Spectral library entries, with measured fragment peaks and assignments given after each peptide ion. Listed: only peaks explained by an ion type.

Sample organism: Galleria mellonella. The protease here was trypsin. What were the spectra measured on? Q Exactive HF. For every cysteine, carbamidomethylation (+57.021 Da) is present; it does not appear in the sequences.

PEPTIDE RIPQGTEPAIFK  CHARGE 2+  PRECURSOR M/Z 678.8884
242.198 50 a2
270.192 122 b2
276.172 116 y2-H2O
282.182 65 internal PAI
294.182 763 y2
318.186 34 b6-H2O²⁺
382.706 69 b7-H2O²⁺
391.712 57 b7²⁺
407.265 101 y3
429.250 33 internal PAIF
431.231 35 b8-H2O²⁺
440.240 122 b8²⁺
466.750 44 b9-H2O²⁺
475.757 88 b9²⁺
478.303 43 y4
495.303 60 b4
532.300 29 b10²⁺
575.357 208 y5
635.365 30 b6-H2O
653.377 108 b6
670.377 88 precursor-NH3²⁺
754.421 163 a7
764.407 33 b7-H2O
782.417 746 b7
862.460 38 y8
879.479 29 b8
922.513 275 a9
950.506 999 b9
1035.598 822 a10
1063.594 743 b10
1087.583 96 y10
1182.670 169 y11-H2O
1210.657 197 b11
Match confidence: 99%

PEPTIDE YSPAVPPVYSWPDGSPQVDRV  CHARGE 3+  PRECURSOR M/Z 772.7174
213.088 59 internal PD
223.108 85 a2
251.103 64 b2
256.131 72 internal SPA
268.166 177 internal PAV
270.108 47 internal PDG
274.188 145 y2
294.182 185 internal VPP
330.147 69 b3-H2O
348.155 52 b3
355.200 56 internal SPAV
357.200 64 y6²⁺
360.193 49 internal PVY
391.196 56 a4
419.192 136 b4
457.246 206 internal PPVY
490.266 87 a5
500.250 68 b5-H2O
518.261 158 b5
526.267 223 y10-H2O²⁺
535.269 225 y10²⁺
544.277 143 internal PPVYS
561.344 48 internal PAVPPV
713.396 332 y6
730.359 100 internal PPVYSW
800.424 59 y7
811.435 101 b8
857.450 444 y8
899.942 387 y16²⁺
972.476 186 y9
1052.504 70 y10-NH3
1069.529 999 y10
1255.610 72 y11
1342.643 93 y12
1505.705 65 y13
1506.719 70 y13 M+1
Match confidence: 99%

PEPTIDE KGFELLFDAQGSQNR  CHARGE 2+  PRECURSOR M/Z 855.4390
205.098 160 internal GF
272.135 47 y2-NH3
277.119 100 internal FE
289.162 62 y2
315.184 65 b3-H2O
333.193 47 b3
334.140 249 internal GFE
390.203 98 internal FEL
417.217 56 y3
444.224 103 b4-H2O
445.211 51 b4-NH3
447.224 117 internal GFEL
462.237 197 b4
504.256 57 y4
547.324 156 a5
557.310 79 b5-H2O
561.274 220 y5
575.319 290 b5
660.411 143 a6
688.405 234 b6
689.340 108 y6
743.344 59 y7-NH3
760.370 828 y7
835.473 145 b7
846.931 184 precursor-NH3²⁺
875.398 582 y8
950.498 158 b8
1005.450 59 y9-NH3
1022.465 999 y9
1135.552 869 y10
1149.594 47 b10
1248.640 396 y11
1377.681 154 y12
1378.693 164 y12 M+1
1524.731 100 y13
1581.782 285 y14
Match confidence: 99%